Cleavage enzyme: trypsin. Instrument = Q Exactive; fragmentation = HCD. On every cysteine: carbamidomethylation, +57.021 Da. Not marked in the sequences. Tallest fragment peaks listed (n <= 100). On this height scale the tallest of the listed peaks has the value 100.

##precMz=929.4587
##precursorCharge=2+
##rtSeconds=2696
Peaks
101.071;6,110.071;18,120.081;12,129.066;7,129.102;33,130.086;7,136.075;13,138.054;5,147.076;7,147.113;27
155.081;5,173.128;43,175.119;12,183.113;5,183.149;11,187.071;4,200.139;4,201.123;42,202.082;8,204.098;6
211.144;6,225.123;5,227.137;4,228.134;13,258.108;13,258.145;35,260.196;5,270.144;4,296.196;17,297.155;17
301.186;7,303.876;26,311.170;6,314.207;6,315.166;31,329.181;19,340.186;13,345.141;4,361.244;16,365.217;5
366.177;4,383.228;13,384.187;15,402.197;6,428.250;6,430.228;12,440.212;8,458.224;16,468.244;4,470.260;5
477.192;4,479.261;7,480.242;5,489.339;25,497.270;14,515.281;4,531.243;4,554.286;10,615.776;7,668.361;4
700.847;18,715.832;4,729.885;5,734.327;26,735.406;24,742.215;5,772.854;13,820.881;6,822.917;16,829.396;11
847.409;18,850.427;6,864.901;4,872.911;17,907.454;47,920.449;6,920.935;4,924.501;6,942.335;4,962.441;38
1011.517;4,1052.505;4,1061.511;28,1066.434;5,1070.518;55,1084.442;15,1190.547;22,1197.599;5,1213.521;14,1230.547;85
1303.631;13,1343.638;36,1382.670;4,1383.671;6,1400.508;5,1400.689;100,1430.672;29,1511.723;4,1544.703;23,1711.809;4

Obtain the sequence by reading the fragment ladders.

A neutral mass of 1856.903 Da follows from the precursor at m/z 929.4587 with charge 2+.

The y ladder begins at 19.018 (water plus a proton) and is read from the C-terminus:
y1 147.113: +128.095 = K
y2 260.196: +113.083 = L/I
y3 361.244: +101.048 = T
y4 489.339: +128.095 = K
y6 735.406: +246.067 = a gap (could be D + M, in either order)
y7 850.427: +115.021 = D
y8 907.454: +57.027 = G
y9 1070.518: +163.064 = Y
y10 1230.547: +160.029 = C(+57.02)
y11 1343.638: +113.091 = L/I
y12 1430.672: +87.034 = S
y13 1544.703: +114.031 = N
Remainder from the last y ion to MH+: 313.21 = a gap that this step does not resolve

b series, reading in from the N-terminus, initial value a proton (1.007):
b2 201.123: +200.116 = a gap (could be L/I + S, or T + V, in either order)
b3 314.207: +113.084 = L/I
b4 428.250: +114.043 = N
b5 515.281: +87.031 = S
b 1711.809: +1196.528 = a gap that this step does not resolve
Spacing between the final b ion and MH+ minus water: 128.09 = K

Combined: <gap 200.116>LNSLCYGD<gap 246.067>KTLK. These steps give only the mass of each gap. L = Leu or Ile.

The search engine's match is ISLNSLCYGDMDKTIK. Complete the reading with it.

The gap of 200.116 is IS, calculated 200.116.
The gap of 246.067 is MD, calculated 246.067.
Whole peptide: calculated 1856.901 Da, measured 1856.903.

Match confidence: 0.99
Peak labels:
147.113  y1
260.196  y2
361.244  y3
489.339  y4
735.406  y6
850.427  y7
907.454  y8
1070.518  y9
1230.547  y10
615.776  y10++
1343.638  y11
1430.672  y12
715.832  y12++
1544.703  y13
772.854  y13++
829.396  y14++
872.911  y15++
201.123  b2
314.207  b3
428.250  b4
515.281  b5
1711.809  b15
129.102  y1-H2O
130.086  y1-NH3
1052.505  y9-H2O
1213.521  y10-NH3
820.881  y14-NH3++
183.113  b2-H2O
296.196  b3-H2O
497.270  b5-H2O
173.128  a2
920.449  prec-H2O++
920.935  prec-NH3++
200.139  int LN-CO
202.082  int NS
228.134  int LN
297.155  int SLN-H2O
315.166  int SLN
402.197  int SLNS
136.075  imm. Y